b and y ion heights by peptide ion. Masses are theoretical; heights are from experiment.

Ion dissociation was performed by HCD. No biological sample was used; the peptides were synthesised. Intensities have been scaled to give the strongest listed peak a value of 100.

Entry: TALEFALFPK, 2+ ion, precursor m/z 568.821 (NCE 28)
147.113	6	y1
173.092	100	b2
244.166	47	y2
286.176	53	b3
361.715	2	y6^2
391.234	31	y3
415.219	14	b4
426.237	1	y7^2
482.779	24	y8^2
504.318	10	y4
518.297	1	y9^2
562.287	3	b5
575.355	24	y5
633.324	5	b6
722.424	77	y6
746.408	4	b7
851.466	71	y7
893.477	2	b8
964.550	76	y8
1035.587	5	y9

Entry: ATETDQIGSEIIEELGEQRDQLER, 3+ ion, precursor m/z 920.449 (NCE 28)
173.092	5	b2
175.119	3	y1
302.135	2	b3
403.182	3	b4
518.209	4	b5
545.304	3	y4
565.781	1	y9^2
622.323	2	y10^2
646.268	5	b6
686.844	2	y11^2
751.366	3	y12^2
759.352	5	b7
807.908	4	y13^2
864.450	5	y14^2
928.971	5	y15^2
972.487	12	y16^2
1000.998	100	y17^2
1057.540	33	y18^2
1121.569	16	y19^2
1179.083	18	y20^2
1229.606	19	y21^2
1294.128	7	y22^2

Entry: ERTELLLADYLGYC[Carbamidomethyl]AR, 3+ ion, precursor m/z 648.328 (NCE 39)
175.119	59	y1
246.156	6	y2
370.181	3	y6^2
406.187	10	y3
428.250	3	b7^2
516.241	17	b4
569.250	17	y4
626.271	100	y5
629.325	28	b5
739.356	28	y6
742.409	72	b6
769.398	3	b13^2
849.414	5	b14^2
855.493	13	b7
902.419	16	y7
926.531	5	b8
1017.446	11	y8
1041.557	68	b9
1088.483	10	y9
1204.621	8	b10